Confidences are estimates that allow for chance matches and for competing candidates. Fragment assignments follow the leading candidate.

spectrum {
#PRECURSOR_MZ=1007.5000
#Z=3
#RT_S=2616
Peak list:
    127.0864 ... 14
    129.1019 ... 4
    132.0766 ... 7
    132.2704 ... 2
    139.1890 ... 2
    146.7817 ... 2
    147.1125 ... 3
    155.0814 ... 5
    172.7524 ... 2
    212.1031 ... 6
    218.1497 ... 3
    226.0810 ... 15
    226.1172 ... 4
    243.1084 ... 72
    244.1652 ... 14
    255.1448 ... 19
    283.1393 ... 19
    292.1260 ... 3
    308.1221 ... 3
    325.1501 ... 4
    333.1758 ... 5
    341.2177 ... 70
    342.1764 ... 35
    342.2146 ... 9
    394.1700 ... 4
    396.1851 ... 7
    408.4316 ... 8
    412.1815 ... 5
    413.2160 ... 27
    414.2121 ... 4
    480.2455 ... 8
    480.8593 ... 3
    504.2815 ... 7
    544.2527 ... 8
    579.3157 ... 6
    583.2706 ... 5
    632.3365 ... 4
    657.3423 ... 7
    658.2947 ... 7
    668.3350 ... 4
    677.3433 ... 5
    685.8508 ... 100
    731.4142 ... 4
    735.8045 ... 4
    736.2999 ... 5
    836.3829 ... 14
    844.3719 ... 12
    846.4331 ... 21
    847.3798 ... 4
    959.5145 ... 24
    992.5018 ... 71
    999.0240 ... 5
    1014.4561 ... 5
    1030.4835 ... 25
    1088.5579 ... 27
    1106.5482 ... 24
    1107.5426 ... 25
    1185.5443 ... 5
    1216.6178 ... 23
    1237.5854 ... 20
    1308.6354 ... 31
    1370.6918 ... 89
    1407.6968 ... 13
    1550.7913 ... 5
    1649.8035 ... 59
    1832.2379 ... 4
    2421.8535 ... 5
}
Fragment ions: y1-H2O+ = 129.1019, y1+ = 147.1125, internal-GPG = 212.1031, internal-PGA = 226.1172, y2+ = 244.1652, internal-GPGA = 283.1393, y3+ = 341.2177, y4+ = 504.2815, internal-PGAELD = 583.2706, y5+ = 632.3365, y12++ = 657.3423, y13-NH3++ = 677.3433, y13++ = 685.8508, y6+ = 731.4142, y7+ = 846.4331, y8+ = 959.5145, y9+ = 1088.5579, y11+ = 1216.6178, y13+ = 1370.6918
What it could be:
1. TYSC[Carbamidomethyl]VAENILGTGQRGPGAELDVQYPPK, 0.90
PTMs: carbamidomethylation on C4
Cleavages seen: 12 of 27
From protein: B-cell receptor CD22 (CD22, P20273)
Organism: Homo sapiens
Precursor neutral mass: 3019.478 Da
Order not fixed by the main ion series: T1-R15, G18-A19

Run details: Organism of origin: Homo sapiens. The peptide ions were fragmented by HCD.